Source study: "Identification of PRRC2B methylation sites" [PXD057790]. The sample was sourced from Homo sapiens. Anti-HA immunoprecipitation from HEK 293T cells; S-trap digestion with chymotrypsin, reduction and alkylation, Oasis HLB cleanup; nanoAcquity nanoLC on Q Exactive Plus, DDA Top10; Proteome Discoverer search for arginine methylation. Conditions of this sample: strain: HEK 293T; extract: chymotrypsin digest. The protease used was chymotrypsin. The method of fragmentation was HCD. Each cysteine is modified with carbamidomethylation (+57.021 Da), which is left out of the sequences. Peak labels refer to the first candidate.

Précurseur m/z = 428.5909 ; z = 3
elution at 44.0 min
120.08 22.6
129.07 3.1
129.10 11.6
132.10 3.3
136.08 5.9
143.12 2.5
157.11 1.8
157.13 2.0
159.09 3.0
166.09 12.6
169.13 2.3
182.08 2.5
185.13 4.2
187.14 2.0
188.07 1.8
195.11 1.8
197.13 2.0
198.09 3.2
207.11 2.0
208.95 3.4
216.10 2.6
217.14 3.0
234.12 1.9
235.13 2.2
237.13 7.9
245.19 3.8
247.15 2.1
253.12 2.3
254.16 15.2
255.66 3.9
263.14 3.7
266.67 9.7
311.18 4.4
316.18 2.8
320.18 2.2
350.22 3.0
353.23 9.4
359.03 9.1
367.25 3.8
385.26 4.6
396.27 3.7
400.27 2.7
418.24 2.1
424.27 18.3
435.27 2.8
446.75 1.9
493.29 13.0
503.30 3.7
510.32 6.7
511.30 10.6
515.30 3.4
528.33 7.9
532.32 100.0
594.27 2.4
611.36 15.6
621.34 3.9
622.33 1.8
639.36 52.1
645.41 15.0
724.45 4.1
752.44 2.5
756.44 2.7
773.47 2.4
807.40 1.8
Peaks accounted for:
| m/z | ion |
|---|---|
| 166.09 | y1 +F |
| 435.27 | y3 +RI |
| 532.32 | y4 +P |
| 266.67 | y4++ |
| 645.41 | y5 +L |
| 773.47 | y6 +Q |
| 254.16 | b2 +RP |
| 353.23 | b3 +V |
| 424.27 | b4 +A |
| 511.30 | b5 +S |
| 639.36 | b6 +Q |
| 320.18 | b6++ |
| 752.44 | b7 +L |
| 503.30 | b9++ +PR |
| 418.24 | y3-NH3 |
| 515.30 | y4-NH3 |
| 756.44 | y6-NH3 |
| 237.13 | b2-NH3 |
| 493.29 | b5-H2O |
| 247.15 | b5-H2O++ |
| 621.34 | b6-H2O |
| 622.33 | b6-NH3 |
| 311.18 | b6-H2O++ |
| 396.27 | a4 |
| 611.36 | a6 |
| 724.45 | a7 |
| 169.13 | int PV-CO |
| 197.13 | int PV |
| 198.09 | int SQ-H2O |
| 216.10 | int SQ |
| 367.25 | int LPR |
| 120.08 | imm. F |
Candidates:
* RPVASQLPRIF, probability 99%
Modifications: none
Elemental formula: C59H98N18O14
Precursor error: -0.1 ppm
From protein: Prohibitin 1 (PHB1, P35232)
Protein positions: 97-107
Species: Homo sapiens
Neutral mass: 1282.751 Da
Order taken from the database: R1-P2